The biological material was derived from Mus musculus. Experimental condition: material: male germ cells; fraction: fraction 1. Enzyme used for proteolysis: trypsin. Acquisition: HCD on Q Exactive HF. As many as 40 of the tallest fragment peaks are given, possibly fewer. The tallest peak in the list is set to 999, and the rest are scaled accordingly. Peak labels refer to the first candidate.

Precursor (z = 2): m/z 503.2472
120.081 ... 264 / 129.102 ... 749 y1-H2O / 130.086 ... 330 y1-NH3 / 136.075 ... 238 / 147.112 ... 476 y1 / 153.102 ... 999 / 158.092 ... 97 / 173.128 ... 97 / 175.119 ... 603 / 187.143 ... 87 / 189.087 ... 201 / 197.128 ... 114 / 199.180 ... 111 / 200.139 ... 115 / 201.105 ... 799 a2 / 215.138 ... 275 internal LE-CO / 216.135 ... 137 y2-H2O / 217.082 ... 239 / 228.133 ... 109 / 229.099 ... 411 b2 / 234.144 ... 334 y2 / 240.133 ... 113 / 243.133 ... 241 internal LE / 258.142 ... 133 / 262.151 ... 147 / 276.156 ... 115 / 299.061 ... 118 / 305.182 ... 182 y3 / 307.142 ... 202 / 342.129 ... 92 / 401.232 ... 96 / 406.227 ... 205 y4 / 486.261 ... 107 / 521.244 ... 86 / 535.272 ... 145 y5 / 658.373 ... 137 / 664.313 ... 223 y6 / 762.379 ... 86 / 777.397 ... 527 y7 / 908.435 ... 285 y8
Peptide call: PMLEETASK
Probability correct: 99%
Molecular formula: C42H72N10O16S; Calculated mass: 1004.4848 Da; Matched intensity: 53%; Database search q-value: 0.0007; Protein match: Epidermal growth factor receptor substrate 15 (Eps15, P42567); Protein positions: 757-765; Taxon: Mus musculus; Residues the ladder does not order: none